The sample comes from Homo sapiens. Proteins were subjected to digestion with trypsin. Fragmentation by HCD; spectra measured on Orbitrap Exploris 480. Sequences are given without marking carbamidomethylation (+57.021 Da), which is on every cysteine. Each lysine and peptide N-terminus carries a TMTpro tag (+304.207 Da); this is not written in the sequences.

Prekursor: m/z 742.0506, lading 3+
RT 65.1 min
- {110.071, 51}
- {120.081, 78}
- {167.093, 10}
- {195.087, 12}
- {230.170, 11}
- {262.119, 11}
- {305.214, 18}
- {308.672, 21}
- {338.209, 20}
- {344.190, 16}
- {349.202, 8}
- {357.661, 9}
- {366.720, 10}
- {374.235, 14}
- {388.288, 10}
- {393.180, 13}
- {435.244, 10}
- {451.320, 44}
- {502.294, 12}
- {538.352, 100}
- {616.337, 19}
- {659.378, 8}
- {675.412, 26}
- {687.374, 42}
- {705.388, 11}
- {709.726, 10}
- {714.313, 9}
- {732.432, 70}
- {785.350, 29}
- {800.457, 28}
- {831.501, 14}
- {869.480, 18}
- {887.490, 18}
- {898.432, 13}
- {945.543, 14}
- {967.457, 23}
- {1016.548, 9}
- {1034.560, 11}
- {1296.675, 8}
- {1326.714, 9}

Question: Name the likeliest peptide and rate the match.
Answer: S(ph)QNAISFFNVGHSK (firm, 99%)

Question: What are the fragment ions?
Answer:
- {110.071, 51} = imm H
- {120.081, 78} = imm F
- {167.093, 10} = internal GH-CO
- {195.087, 12} = internal GH
- {230.170, 11} = none
- {262.119, 11} = internal FN
- {305.214, 18} = cleaved tag
- {308.672, 21} = none
- {338.209, 20} = y(3)++
- {344.190, 16} = none
- {349.202, 8} = none
- {357.661, 9} = none
- {366.720, 10} = y(4)++
- {374.235, 14} = none
- {388.288, 10} = none
- {393.180, 13} = none
- {435.244, 10} = none
- {451.320, 44} = y(1)+
- {502.294, 12} = b(2)-H3PO4+
- {538.352, 100} = y(2)+
- {616.337, 19} = b(3)-H3PO4+
- {659.378, 8} = none
- {675.412, 26} = y(3)+
- {687.374, 42} = b(4)-H3PO4+
- {705.388, 11} = none
- {709.726, 10} = none
- {714.313, 9} = b(3)+
- {732.432, 70} = y(4)+
- {785.350, 29} = b(4)+
- {800.457, 28} = b(5)-H3PO4+
- {831.501, 14} = y(5)+
- {869.480, 18} = none
- {887.490, 18} = b(6)-H3PO4+
- {898.432, 13} = b(5)+
- {945.543, 14} = y(6)+
- {967.457, 23} = b(6)-H2O+
- {1016.548, 9} = none
- {1034.560, 11} = b(7)-H3PO4+
- {1296.675, 8} = none
- {1326.714, 9} = y(9)+

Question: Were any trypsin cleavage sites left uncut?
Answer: The peptide contains none.

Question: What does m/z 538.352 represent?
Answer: The peak at m/z 538.352 comes from y(2)+, that is, the last 2 residues (SK), charge 1+.

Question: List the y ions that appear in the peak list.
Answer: y1, y2, y3, y4, y5, y6 and y9.